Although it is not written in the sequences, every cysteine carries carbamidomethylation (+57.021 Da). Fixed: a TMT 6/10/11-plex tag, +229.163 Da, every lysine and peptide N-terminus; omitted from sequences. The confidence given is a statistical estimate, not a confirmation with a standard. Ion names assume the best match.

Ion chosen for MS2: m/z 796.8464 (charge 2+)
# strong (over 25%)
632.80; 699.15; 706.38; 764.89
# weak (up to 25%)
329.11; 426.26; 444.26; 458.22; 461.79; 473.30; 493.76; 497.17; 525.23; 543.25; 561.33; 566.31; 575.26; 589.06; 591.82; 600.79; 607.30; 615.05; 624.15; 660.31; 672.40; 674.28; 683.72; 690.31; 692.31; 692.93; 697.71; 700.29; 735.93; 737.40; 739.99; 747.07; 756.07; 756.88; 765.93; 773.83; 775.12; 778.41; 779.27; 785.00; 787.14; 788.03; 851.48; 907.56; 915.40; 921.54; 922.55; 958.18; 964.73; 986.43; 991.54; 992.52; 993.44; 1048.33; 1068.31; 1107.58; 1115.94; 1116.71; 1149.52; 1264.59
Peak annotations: 329.11: y2; 607.30: y4; 525.23: b3; 672.40: b4; 915.40: b6; 458.22: b6++; 986.43: b7; 493.76: b7++; 1149.52: b8; 575.26: b8++; 1264.59: b9; 632.80: b9++; 706.38: b10++; 426.26: y3-H2O; 660.31: y5-H2O; 497.17: a3; 788.03: precursor-H2O++
Candidate: GTHM(+15.99)ENAYDFY - very strong, 99%
PTMs: oxidation on M4; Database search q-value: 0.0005; Species: Rattus norvegicus; Cleavage: one end was not made by the enzyme; Order taken from the database: G1-H3, E5-N6

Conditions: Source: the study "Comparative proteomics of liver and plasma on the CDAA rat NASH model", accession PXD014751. The sample analysed here came from Rattus norvegicus. Experimental condition: strain: Han Wistar (RjHan:WI); time: 12 weeks on diet; diet: CDAA and CSAA animals mixed in one TMT plex. Digestion enzyme: trypsin. How were the spectra acquired? On Orbitrap Fusion Lumos, using CID. Fragment tolerance: 0.5 m/z.